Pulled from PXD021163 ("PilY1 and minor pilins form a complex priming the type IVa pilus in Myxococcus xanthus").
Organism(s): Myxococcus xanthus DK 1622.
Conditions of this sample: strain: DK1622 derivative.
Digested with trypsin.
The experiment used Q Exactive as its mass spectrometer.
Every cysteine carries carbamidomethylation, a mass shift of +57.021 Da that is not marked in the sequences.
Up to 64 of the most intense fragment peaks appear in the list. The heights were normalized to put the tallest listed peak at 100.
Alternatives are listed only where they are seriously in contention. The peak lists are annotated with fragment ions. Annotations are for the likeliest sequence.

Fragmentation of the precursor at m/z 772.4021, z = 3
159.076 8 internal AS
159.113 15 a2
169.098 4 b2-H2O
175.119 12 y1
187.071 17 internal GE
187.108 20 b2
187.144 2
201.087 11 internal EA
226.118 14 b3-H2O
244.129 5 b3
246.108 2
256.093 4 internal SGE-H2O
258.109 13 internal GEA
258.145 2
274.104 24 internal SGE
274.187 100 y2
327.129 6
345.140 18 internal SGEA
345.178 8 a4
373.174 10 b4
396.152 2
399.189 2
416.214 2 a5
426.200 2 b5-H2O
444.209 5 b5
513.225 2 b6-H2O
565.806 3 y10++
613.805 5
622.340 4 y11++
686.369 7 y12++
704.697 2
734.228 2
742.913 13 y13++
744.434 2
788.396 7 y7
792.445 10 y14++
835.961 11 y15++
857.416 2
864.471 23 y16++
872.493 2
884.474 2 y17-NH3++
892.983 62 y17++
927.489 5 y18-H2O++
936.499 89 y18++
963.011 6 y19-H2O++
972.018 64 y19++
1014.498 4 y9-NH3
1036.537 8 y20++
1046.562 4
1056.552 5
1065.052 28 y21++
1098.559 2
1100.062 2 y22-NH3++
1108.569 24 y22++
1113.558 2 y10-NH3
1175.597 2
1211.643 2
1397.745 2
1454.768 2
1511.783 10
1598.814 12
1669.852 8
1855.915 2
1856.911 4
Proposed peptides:
* VSGEASGGSVLQLVSRPSQSDVR	99%
PTMs: none; Elemental formula: C95H163N31O36; Theoretical neutral mass: 2314.1877 Da; Precursor mass error: -1.4 ppm; Matched intensity: 89%; Cleavages seen: 16 of 22; From protein: Lipoprotein (MXAN_0022, Q1DGB8); Protein positions: 222-244; Precursor neutral mass: 2314.184 Da